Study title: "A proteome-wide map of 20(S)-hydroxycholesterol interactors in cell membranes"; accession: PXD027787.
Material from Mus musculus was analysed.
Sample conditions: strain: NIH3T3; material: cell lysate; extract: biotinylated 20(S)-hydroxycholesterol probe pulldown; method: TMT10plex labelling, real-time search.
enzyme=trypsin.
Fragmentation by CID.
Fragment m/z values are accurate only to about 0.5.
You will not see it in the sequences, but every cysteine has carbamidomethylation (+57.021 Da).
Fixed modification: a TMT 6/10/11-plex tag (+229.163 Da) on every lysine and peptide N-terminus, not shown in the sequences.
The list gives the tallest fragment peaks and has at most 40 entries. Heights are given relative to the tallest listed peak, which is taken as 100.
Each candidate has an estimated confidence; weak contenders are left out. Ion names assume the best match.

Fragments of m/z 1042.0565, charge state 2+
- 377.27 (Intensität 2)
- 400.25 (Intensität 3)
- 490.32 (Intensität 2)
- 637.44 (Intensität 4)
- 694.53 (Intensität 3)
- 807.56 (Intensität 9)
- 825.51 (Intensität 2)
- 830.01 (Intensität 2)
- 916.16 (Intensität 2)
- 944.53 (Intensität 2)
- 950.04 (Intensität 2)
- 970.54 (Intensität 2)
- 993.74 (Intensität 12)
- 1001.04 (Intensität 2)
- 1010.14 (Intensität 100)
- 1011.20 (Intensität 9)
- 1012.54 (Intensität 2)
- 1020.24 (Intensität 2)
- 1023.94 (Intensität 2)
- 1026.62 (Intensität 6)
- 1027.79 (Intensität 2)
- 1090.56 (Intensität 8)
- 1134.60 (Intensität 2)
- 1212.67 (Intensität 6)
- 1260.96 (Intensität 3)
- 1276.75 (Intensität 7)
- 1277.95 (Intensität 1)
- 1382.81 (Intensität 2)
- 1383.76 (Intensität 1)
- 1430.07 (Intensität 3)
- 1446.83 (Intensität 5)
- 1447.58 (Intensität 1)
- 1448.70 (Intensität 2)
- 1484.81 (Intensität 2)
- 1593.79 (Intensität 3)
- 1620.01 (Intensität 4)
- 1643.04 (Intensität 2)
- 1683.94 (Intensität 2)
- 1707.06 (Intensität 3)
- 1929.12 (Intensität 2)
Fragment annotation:
mz,ion
400.25,y3
1276.75,y10
1446.83,y12
1593.79,y13
1707.06,y14
377.27,b1
490.32,b2
637.44,b3
694.53,b4
807.56,b5
993.74,b6
1260.96,b9
1683.94,b12
Interpretation: FLFGIWPAVM[Oxidation]FEPQR
ID confidence: 0.99
Modified residues: oxidation on M10 | Calculated monoisotopic mass: 2082.0964 Da | Error: +1.0 ppm | Explained intensity: 25% | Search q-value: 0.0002 | Protein: Alkaline ceramidase 3 (Acer3, Q9D099) | Protein positions: 251-265 | Organism: Mus musculus